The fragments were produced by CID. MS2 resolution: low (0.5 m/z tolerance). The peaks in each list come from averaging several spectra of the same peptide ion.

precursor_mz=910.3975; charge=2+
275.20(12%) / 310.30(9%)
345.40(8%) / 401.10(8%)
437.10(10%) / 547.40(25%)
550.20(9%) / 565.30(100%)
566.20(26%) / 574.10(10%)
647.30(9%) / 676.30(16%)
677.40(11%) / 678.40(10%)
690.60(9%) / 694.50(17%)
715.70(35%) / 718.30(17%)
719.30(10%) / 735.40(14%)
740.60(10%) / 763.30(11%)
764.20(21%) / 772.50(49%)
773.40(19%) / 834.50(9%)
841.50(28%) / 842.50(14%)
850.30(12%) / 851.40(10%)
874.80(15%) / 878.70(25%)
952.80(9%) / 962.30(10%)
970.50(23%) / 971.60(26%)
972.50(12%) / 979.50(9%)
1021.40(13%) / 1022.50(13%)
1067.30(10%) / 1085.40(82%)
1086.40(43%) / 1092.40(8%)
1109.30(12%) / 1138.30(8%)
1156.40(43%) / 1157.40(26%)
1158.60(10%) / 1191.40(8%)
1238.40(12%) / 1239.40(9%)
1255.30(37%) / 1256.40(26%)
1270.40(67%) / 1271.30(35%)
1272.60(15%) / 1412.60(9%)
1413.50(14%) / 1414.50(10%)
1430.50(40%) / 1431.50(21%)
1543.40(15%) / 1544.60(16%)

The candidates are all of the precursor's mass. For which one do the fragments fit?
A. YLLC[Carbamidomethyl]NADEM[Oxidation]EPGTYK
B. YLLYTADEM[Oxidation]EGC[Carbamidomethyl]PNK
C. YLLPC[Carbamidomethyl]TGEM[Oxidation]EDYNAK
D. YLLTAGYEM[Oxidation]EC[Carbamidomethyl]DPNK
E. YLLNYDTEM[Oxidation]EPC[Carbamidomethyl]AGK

YLLC[Carbamidomethyl]NADEM[Oxidation]EPGTYK, choice A. The matched b and y ions number 17 for A, 5 for B, 5 for C, 4 for D and 5 for E.

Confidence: confident
Peak labels: 310.30 y(2) | 550.20 b(4) | 565.30 y(5) | 566.20 y(5) isotope | 647.30 b(5)-NH3 | 676.30 y(6)-H2O | 694.50 y(6) | 715.70 y(12)++ | 718.30 b(6)-NH3 | 719.30 b(6)-NH3 isotope | 735.40 b(6) | 772.50 y(13)++ | 841.50 y(7) | 842.50 y(7) isotope | 850.30 b(7) | 962.30 b(8)-NH3 | 970.50 y(8) | 979.50 b(8) | 1067.30 y(9)-H2O | 1085.40 y(9) | 1086.40 y(9) isotope | 1109.30 b(9)-NH3 | 1138.30 y(10)-H2O | 1156.40 y(10) | 1157.40 y(10) isotope | 1238.40 b(10)-NH3 | 1239.40 b(10)-NH3 isotope | 1255.30 b(10) | 1256.40 b(10) isotope | 1270.40 y(11) | 1271.30 y(11) isotope | 1412.60 y(12)-H2O | 1413.50 y(12)-NH3 | 1414.50 y(12)-NH3 isotope | 1430.50 y(12) | 1431.50 y(12) isotope | 1543.40 y(13) | 1544.60 y(13) isotope